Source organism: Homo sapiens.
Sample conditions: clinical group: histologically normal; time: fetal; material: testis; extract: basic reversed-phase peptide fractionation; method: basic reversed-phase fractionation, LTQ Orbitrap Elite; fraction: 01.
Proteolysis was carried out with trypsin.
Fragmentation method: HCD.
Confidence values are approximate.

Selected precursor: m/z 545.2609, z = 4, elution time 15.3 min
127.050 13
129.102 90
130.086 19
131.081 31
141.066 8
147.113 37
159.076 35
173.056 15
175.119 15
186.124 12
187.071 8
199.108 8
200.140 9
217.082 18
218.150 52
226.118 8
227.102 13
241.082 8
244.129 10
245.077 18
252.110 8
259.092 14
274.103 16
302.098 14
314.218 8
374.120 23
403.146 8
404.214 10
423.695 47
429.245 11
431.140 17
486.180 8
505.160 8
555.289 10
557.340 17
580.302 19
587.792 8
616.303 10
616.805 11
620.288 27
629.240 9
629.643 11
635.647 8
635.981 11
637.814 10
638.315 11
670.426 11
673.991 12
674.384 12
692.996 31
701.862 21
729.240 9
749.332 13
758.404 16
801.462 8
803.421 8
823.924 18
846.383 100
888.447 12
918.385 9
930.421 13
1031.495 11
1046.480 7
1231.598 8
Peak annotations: [(147.113, "y1+"), (218.150, "y2+"), (404.214, "y4+"), (620.288, "y6+"), (749.332, "y7+"), (846.383, "y8+"), (423.695, "y8++"), (1031.495, "y10+"), (580.302, "y11++"), (637.814, "y12++"), (701.862, "y13++"), (758.404, "y14++"), (823.924, "y15++"), (888.447, "y16++"), (635.647, "y17+++"), (673.991, "y18+++"), (692.996, "y19+++"), (159.076, "b2+"), (274.103, "b3+"), (403.146, "b4+"), (129.102, "y1-H2O+"), (130.086, "y1-NH3+"), (200.140, "y2-H2O+"), (141.066, "b2-H2O+"), (131.081, "a2+"), (173.056, "int GD"), (186.124, "int KG"), (187.071, "int EG"), (199.108, "int PE-CO"), (217.082, "int ES"), (227.102, "int PE"), (241.082, "int EE-H2O"), (244.129, "int KD"), (245.077, "int DE"), (259.092, "int EE"), (302.098, "int GDE"), (314.218, "int KGK"), (374.120, "int DEE"), (429.245, "int KDKG"), (431.140, "int GDEE"), (505.160, "int DEEM"), (629.240, "int PESEGE"), (635.981, "y17+++ isotope"), (638.315, "y12++ isotope")]
Call: TGDEEMLKDKGKPESEGEAK
ID confidence: 0.99
Next best: -
Calculated monoisotopic mass: 2177.0158 Da | Explained intensity: 81% | Bonds covered: 16 of 19 | Protein match: Transcription elongation factor A protein-like 4 (TCEAL4, Q96EI5) | Species: Homo sapiens | Order not shown by the fragments: G11-K12, S15-E16, G17-E18